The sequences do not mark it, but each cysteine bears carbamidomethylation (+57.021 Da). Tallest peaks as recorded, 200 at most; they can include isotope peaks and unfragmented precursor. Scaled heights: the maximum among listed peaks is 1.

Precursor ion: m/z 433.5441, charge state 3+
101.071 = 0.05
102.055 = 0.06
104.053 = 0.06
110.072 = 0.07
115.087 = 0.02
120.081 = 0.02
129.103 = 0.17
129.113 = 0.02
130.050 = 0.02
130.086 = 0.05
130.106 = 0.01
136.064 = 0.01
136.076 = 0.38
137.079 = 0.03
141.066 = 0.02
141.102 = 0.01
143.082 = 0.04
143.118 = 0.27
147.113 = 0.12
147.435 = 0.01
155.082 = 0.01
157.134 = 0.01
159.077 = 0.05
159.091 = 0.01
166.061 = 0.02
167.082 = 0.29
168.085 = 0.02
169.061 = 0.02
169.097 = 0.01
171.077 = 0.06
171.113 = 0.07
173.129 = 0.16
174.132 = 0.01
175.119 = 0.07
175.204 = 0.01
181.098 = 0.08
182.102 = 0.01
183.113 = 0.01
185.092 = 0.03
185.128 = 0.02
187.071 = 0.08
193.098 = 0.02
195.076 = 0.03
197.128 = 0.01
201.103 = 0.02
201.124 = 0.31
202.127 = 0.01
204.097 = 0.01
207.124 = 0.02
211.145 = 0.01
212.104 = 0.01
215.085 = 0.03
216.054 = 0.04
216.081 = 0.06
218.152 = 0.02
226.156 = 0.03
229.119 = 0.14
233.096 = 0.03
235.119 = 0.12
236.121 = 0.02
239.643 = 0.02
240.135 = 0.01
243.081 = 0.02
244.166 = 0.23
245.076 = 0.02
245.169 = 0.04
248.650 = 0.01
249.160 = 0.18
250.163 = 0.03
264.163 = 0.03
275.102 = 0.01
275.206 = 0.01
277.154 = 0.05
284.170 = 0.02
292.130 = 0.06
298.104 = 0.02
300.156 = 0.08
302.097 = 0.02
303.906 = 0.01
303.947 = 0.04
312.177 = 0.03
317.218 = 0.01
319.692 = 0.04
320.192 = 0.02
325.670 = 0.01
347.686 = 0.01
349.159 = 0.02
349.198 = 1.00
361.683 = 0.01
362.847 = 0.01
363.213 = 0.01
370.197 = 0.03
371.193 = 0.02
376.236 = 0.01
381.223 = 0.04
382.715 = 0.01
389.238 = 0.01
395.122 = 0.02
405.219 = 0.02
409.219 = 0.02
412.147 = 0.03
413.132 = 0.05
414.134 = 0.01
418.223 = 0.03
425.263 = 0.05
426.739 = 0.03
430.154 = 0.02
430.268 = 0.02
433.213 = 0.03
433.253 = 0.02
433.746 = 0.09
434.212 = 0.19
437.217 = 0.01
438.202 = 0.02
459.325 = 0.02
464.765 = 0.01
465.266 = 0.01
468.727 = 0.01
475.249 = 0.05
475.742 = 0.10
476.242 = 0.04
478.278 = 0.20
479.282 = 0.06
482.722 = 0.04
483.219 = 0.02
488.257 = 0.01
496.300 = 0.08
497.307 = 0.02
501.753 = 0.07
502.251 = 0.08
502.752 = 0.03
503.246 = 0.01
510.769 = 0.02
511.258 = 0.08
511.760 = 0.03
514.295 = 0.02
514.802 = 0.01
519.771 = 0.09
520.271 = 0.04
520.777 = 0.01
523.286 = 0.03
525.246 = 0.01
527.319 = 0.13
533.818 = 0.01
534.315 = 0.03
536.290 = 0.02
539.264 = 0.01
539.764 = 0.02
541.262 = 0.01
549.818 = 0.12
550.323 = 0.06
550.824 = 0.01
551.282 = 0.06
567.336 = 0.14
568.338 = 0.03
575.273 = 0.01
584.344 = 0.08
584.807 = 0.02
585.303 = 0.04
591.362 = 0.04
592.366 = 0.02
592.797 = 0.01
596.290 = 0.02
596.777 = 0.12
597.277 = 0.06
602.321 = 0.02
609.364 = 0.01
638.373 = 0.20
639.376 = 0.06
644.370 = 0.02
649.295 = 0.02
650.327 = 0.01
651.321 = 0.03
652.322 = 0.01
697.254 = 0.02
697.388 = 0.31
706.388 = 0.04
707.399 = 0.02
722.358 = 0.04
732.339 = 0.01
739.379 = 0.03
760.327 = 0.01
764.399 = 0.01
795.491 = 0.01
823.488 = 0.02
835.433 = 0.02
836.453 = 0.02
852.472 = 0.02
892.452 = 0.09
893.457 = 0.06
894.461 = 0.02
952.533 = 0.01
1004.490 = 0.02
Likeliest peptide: EMGEIHRELNA
Confidence: good, 90%
Alternatives: nothing close
Modified residues: none
Theoretical neutral mass: 1297.6085 Da
Precursor mass error: +1.5 ppm
Explained intensity: 12%
Cleavages seen: 4 of 10
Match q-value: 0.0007
Peak labels: a1 = 102.06, imm(M) = 104.05, imm(H) = 110.07, imm(R) = 129.11, y2-NH3 = 187.07, y2 = 204.10, a2 = 233.10, b2-H2O = 243.08, y3-NH3 = 300.16, y6-NH3(2+) = 361.68, y6(2+) = 370.20, y7-NH3(2+) = 418.22, y7(2+) = 426.74, b8-H2O(2+) = 482.72, y9-H2O(2+) = 510.77, y9-NH3(2+) = 511.26, y9-NH3(2+) 13C = 511.76, y9(2+) = 519.77, y9(2+) 13C = 520.27, y9(2+) 13C2 = 520.78, b9-H2O(2+) = 539.26, y5-NH3 = 585.30, b10-H2O(2+) = 596.29, b10-NH3(2+) = 596.78, b10-NH3(2+) 13C = 597.28, y6-NH3 = 722.36, y7 = 852.47

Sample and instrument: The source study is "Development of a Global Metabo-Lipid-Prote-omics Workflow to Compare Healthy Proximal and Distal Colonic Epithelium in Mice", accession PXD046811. Species sampled: Mus musculus. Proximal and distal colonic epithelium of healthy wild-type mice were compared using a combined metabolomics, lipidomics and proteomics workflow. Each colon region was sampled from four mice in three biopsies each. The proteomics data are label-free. Recorded for this sample: genotype: wild type; health: healthy. Protease: trypsin. Precursors were fragmented using HCD; instrument: Q Exactive HF-X.